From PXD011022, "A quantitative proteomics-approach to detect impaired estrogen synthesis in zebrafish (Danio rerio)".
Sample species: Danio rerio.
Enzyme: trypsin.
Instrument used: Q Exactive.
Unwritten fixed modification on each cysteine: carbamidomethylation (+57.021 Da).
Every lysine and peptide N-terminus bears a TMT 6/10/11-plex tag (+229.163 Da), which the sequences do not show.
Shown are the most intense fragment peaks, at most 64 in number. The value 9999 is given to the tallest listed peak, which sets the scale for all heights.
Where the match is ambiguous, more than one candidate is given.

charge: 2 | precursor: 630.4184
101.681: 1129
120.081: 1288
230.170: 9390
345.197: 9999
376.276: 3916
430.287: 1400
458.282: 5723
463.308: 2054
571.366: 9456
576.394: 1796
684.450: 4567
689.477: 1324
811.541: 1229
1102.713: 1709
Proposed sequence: DIILISK (very high, 99%)
Chemical formula: C53[13C]8H108N10[15N]2O15
Theoretical neutral mass: 1258.8266 Da
Mass error: -3.5 ppm
Share of listed intensity explained: 90%
Bond coverage: 6 of 6
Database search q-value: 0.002
Source protein: Serine peptidase inhibitor, Kazal type 2, tandem duplicate 2 (spink2.2, A0A0R4IFD2)
Protein positions: 65-71
Neutral mass: 1258.822 Da
Interpreted peaks: tag ion at 230.17 | b1 at 345.20 | y1 at 376.28 | a2 at 430.29 | b2 at 458.28 | y2 at 463.31 | b3 at 571.37 | y3 at 576.39 | b4 at 684.45 | y4 at 689.48